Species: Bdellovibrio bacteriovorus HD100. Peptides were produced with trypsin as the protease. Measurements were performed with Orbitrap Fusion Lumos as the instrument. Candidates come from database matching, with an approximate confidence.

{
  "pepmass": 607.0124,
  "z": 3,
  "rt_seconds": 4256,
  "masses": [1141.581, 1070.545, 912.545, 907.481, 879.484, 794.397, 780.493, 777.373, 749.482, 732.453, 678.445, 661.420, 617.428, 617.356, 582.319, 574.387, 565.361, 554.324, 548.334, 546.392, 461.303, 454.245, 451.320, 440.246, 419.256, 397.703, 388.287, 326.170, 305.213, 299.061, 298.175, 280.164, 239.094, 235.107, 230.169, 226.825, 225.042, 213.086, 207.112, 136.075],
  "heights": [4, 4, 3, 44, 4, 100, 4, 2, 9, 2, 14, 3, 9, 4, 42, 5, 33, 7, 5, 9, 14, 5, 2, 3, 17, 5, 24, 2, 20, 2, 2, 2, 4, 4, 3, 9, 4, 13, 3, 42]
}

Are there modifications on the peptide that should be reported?
Yes, it carries a TMTpro tag on the N-terminus and a TMTpro tag on K9.

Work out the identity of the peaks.
y(2)+ +K(tmtpro)N = 565.36, y(3)+ +L = 678.45, y(4)+ +A = 749.48, y(5)+ +Y = 912.55, b(1)+ +(tmtpro)-N = 419.26, b(2)+ +Y = 582.32, b(4)+ +PD = 794.40, b(5)+ +I = 907.48, b(6)+ +Y = 1070.55, b(7)+ +A = 1141.58, y(2)-NH3+ = 548.33, y(3)-NH3+ = 661.42, y(4)-NH3+ = 732.45, b(4)-NH3+ = 777.37, a(2)+ = 554.32, a(5)+ = 879.48, int. YA-CO = 207.11, int. PD = 213.09, int. YA = 235.11, int. PDI = 326.17, int. LK(tmtpro) = 546.39, int. ALK(tmtpro) = 617.43, int. YALK(tmtpro) = 780.49, Y immonium = 136.08, cleaved tag = 305.21

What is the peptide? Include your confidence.
(tmtpro)-NYPDIYALK(tmtpro)N
Posterior probability: 99%